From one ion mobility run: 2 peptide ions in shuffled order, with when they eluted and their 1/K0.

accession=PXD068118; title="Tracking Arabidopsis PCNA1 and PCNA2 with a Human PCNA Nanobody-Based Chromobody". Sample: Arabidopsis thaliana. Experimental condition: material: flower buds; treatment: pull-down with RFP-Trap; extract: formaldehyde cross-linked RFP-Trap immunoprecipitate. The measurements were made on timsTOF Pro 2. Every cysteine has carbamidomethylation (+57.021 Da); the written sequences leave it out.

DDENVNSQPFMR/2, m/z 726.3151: 26.2 min, 1/K0 0.961
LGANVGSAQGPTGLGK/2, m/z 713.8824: 24.0 min, 1/K0 0.952